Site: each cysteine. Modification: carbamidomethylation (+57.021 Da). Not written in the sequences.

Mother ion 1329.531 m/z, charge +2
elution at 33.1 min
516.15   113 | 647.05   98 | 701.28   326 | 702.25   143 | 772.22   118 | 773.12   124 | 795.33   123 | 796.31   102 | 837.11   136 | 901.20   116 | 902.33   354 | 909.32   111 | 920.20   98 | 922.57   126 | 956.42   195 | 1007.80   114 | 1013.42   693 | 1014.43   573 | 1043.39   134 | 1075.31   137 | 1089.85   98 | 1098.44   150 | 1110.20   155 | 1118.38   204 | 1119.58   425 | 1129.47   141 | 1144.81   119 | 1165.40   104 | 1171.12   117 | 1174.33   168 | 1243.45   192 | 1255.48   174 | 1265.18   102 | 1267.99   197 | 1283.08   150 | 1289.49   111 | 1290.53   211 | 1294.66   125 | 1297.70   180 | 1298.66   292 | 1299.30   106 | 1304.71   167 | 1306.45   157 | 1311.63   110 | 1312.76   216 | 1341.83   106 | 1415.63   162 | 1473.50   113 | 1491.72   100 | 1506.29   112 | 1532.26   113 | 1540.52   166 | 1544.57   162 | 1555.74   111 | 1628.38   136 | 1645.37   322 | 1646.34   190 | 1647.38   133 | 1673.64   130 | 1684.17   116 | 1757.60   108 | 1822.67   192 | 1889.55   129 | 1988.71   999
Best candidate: MYQGGAGGDMGGAM(ox)DDDGPSAGGASGAGPK
Est. probability: 0.45
Other contenders: MYQGGAGGDM(ox)GGAMDDDGPSAGGASGAGPK (prob. 0.40); M(ox)YQGGAGGDMGGAMDDDGPSAGGASGAGPK (prob. 0.05)
The doubt is over which residue is modified.
Neutral mass: 2657.047 Da
Annotated peaks, taking the likeliest candidate:
516.15   113 y6 | 647.05   98 ? | 701.28   326 y9 | 702.25   143 y9 iso1 | 772.22   118 y10 | 773.12   124 ? | 795.33   123 ? | 796.31   102 ? | 837.11   136 ? | 901.20   116 ? | 902.33   354 y21-H2O++ | 909.32   111 ? | 920.20   98 ? | 922.57   126 ? | 956.42   195 y12 | 1007.80   114 ? | 1013.42   693 y13 | 1014.43   573 ? | 1043.39   134 ? | 1075.31   137 ? | 1089.85   98 y26++ | 1098.44   150 ? | 1110.20   155 ? | 1118.38   204 y27++ | 1119.58   425 ? | 1129.47   141 ? | 1144.81   119 ? | 1165.40   104 ? | 1171.12   117 ? | 1174.33   168 ? | 1243.45   192 y15 | 1255.48   174 ? | 1265.18   102 ? | 1267.99   197 ? | 1283.08   150 ? | 1289.49   111 ? | 1290.53   211 ? | 1294.66   125 ? | 1297.70   180 ? | 1298.66   292 ? | 1299.30   106 ? | 1304.71   167 ? | 1306.45   157 ? | 1311.63   110 ? | 1312.76   216 ? | 1341.83   106 ? | 1415.63   162 ? | 1473.50   113 ? | 1491.72   100 ? | 1506.29   112 ? | 1532.26   113 ? | 1540.52   166 ? | 1544.57   162 ? | 1555.74   111 ? | 1628.38   136 b17-NH3 | 1645.37   322 b17 | 1646.34   190 b17 iso1 | 1647.38   133 ? | 1673.64   130 y20-NH3 | 1684.17   116 ? | 1757.60   108 ? | 1822.67   192 ? | 1889.55   129 ? | 1988.71   999 ?

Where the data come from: Digestion of the proteins employed trypsin. The fragments were produced by CID. MS2 resolution: low (0.5 m/z tolerance).